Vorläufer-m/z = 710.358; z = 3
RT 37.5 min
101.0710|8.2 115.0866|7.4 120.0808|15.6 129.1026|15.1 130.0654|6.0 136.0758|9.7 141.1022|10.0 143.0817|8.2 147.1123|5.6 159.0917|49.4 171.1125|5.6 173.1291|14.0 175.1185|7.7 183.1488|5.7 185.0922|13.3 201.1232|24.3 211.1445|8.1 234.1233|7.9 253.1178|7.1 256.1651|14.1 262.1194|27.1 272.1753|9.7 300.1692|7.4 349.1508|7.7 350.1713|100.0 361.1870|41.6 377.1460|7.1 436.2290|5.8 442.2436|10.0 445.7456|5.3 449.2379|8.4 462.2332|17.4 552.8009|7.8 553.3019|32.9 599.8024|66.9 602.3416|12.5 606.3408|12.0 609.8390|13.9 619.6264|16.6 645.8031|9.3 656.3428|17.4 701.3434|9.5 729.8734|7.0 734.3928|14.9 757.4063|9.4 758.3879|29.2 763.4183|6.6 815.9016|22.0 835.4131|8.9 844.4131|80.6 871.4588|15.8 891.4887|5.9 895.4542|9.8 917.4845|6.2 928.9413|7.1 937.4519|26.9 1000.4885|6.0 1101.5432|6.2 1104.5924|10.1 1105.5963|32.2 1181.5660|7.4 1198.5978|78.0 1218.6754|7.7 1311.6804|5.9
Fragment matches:
y1 +R	175.12
y5	606.34
y6 +Q	734.39
y7 +H	871.46
y7++	436.23
y8 +E	1000.49
y9 +T	1101.54
y10 +P	1198.60
y10++	599.80
y11 +L	1311.68
y11++	656.34
y12++ +F	729.87
y13++ +G	758.39
y14++ +N(deam)	815.90
y15++ +G	844.41
y16++ +W	937.45
b2 +AA	143.08
b3 +L	256.17
b4 +W	442.24
y10-NH3	1181.57
y15-H2O++	835.41
y16-NH3++	928.94
a2	115.09
internal LP-CO	183.15
internal LP	211.14
internal LW-CO	272.18
internal LW	300.17
internal GN(deam)GF	377.15
immonium Q	101.07
immonium F	120.08
immonium W	159.09
What it could be:
#1 AALWGN(deam)GFLPTEHQGVQFR (confidence 99%)
Calculated monoisotopic mass: 2128.0490 Da; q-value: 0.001; Organism: Cellulophaga lytica; Stretches of unproven order: G15-F18

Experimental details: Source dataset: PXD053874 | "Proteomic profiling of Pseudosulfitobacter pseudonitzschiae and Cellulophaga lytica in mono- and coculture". The study's record names Cellulophaga lytica and Pseudosulfitobacter pseudonitzschiae. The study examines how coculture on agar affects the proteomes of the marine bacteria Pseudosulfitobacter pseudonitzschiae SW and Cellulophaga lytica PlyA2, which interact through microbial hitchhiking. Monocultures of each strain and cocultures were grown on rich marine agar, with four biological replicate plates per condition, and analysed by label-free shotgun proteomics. Conditions of this sample: material: cells from agar colonies; medium: RMAR agar (1.2% agar). Protein cleavage by trypsin. The fragmentation method was HCD, and the measurements were made on Orbitrap Exploris 480.